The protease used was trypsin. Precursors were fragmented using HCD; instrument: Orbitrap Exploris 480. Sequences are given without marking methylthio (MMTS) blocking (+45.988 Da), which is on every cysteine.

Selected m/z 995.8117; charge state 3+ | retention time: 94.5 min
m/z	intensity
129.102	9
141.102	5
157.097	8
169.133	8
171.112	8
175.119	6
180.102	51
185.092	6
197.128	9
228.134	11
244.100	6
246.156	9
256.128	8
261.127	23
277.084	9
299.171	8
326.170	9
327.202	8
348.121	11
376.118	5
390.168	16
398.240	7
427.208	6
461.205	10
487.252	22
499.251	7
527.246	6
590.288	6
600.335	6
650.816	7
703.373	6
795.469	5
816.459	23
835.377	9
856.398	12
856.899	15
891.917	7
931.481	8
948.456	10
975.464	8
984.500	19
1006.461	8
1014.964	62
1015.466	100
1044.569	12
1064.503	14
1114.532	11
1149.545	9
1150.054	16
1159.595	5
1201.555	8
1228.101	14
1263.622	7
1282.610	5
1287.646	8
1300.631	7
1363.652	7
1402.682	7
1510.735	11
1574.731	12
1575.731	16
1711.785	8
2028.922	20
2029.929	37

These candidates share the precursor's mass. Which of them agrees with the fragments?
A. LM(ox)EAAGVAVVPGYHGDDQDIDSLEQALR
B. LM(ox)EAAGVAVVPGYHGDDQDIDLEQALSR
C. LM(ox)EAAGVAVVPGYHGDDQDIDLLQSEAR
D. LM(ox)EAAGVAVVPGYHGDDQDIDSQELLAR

C
Matched fragment ions of the b and y series: 17 for A, 18 for B, 20 for C and 18 for D.

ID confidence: almost certain
Ions assigned:
y1	175.119
y2	246.156
y5	590.288
y6	703.373
y7	816.459
y8	931.481
y9	1044.569
y10	1159.595
y11	1287.646
y12	1402.682
y14	1574.731
y15	1711.785
y15 2+	856.398
y18	2028.922
y18 2+	1014.964
y19 2+	1064.503
y21 2+	1149.545
b2	261.127
b3	390.168
b4	461.205
y18-NH3 2+	1006.461
b2-CH4SO	197.128
b3-CH4SO	326.170
internal-AGV	228.134
internal-AAGV	299.171
internal-GVAV	327.202
internal-M(ox)EA	348.121
y15 2+ isotope	856.899
y18 2+ isotope	1015.466
y21 2+ isotope	1150.054
y14 isotope	1575.731
y18 isotope	2029.929